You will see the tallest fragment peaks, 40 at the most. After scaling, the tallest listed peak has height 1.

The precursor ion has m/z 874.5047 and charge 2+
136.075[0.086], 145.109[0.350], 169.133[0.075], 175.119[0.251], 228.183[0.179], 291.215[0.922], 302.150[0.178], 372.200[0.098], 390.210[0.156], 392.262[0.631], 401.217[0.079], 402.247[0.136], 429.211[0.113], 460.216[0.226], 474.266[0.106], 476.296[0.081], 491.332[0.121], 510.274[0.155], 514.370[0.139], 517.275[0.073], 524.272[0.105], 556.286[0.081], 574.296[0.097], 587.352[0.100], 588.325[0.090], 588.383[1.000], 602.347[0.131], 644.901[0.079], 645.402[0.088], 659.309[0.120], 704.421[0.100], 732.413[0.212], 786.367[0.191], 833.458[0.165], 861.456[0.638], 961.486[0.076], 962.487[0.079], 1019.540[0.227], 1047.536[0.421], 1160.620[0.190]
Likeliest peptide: (+144.10)-AEDK(+144.10)EWIPVTK(+144.10) 99%
Mods: an iTRAQ 4-plex tag on the N-terminus, an iTRAQ 4-plex tag on K4 and an iTRAQ 4-plex tag on K11
Chemical formula: C72[13C]9H130N17[15N]3O22
Theoretical neutral mass: 1746.9882 Da
Precursor error: +3.8 ppm
Cleavages seen: 8 of 10
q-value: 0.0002
Precursor neutral mass: 1746.995 Da
Stretches of unproven order: A1-D3
Fragment ions:
136.075[0.086] (n/a), 145.109[0.350] (cleaved tag), 169.133[0.075] (n/a), 175.119[0.251] (n/a), 228.183[0.179] (n/a), 291.215[0.922] (y1), 302.150[0.178] (n/a), 372.200[0.098] (n/a), 390.210[0.156] (n/a), 392.262[0.631] (y2), 401.217[0.079] (n/a), 402.247[0.136] (int K(+144.10)E), 429.211[0.113] (int EWI), 460.216[0.226] (b3), 474.266[0.106] (n/a), 476.296[0.081] (n/a), 491.332[0.121] (y3), 510.274[0.155] (n/a), 514.370[0.139] (n/a), 517.275[0.073] (int EDK(+144.10)), 524.272[0.105] (b6 2+), 556.286[0.081] (n/a), 574.296[0.097] (n/a), 587.352[0.100] (n/a), 588.325[0.090] (int K(+144.10)EW), 588.383[1.000] (y4), 602.347[0.131] (n/a), 644.901[0.079] (y8 2+), 645.402[0.088] (y8 2+ isotope), 659.309[0.120] (n/a), 704.421[0.100] (a4), 732.413[0.212] (b4), 786.367[0.191] (n/a), 833.458[0.165] (a5), 861.456[0.638] (b5), 961.486[0.076] (n/a), 962.487[0.079] (n/a), 1019.540[0.227] (a6), 1047.536[0.421] (b6), 1160.620[0.190] (b7)

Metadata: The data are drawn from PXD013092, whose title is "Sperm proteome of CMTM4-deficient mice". Taxon: Mus musculus. Recorded for this sample: material: sperm; itraq mix: Cmtm4 knockout and wild type. Protein cleavage by trypsin. Spectrometer: Q Exactive.